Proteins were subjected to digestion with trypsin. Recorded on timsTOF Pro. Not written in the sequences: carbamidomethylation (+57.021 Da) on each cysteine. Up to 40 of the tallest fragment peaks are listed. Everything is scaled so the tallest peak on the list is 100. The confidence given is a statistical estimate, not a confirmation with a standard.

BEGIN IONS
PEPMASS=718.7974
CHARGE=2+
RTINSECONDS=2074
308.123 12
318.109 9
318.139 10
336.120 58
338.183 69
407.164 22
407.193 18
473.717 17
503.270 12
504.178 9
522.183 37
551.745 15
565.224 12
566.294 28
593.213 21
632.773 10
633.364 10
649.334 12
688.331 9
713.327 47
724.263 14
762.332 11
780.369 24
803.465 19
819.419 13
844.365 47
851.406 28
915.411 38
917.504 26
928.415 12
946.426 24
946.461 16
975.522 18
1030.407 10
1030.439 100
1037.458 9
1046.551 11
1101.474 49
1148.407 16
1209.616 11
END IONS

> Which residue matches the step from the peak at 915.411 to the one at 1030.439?
The difference is 115.028, which corresponds to aspartate (D), residue mass 115.027.

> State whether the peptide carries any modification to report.
The answer is yes: oxidation on M8.

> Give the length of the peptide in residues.
12 residues.

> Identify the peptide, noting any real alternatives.
DGYADAMM[Oxidation]LDYR - 0.99

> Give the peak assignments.
338.183 (y2+), 566.294 (y4+), 713.327 (y5+), 844.365 (y6+), 915.411 (y7+), 1030.439 (y8+), 1101.474 (y9+), 632.773 (y10++), 336.120 (b3+), 522.183 (b5+), 724.263 (b7+), 649.334 (y5-CH4SO+), 780.369 (y6-CH4SO+), 851.406 (y7-CH4SO+), 318.109 (b3-H2O+), 504.178 (b5-H2O+), 308.123 (a3+)
Likely also present: DLSKVEFVGAYPSYDEAHK/3 at m/z 719.01, with 946.426 (y8+), 975.522 (b9+), 1046.551 (b10+), 1209.616 (b11+)